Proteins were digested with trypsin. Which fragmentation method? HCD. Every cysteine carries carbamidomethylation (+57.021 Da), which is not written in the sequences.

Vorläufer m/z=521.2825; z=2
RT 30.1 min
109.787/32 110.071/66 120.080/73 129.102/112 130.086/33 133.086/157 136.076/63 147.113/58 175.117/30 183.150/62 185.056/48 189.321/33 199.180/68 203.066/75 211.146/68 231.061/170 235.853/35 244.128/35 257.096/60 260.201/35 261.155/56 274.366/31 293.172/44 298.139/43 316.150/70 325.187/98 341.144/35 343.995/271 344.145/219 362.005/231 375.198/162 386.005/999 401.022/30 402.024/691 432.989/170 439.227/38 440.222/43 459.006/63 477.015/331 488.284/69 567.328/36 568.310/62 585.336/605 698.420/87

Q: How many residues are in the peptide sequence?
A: 9 residues in total.

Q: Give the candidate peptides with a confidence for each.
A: DDLLPLNNK (very high)

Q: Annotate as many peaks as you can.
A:
m/z 147.113: y1
m/z 261.155: y2
m/z 375.198: y3
m/z 488.284: y4
m/z 585.336: y5
m/z 293.172: y5²⁺
m/z 698.420: y6
m/z 231.061: b2
m/z 344.145: b3
m/z 129.102: y1-H2O
m/z 130.086: y1-NH3
m/z 244.128: y2-NH3
m/z 568.310: y5-NH3
m/z 203.066: a2
m/z 316.150: a3
m/z 325.187: PLN internal
m/z 439.227: PLNN internal

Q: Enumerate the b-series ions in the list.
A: b2 and b3.

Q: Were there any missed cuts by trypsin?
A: None.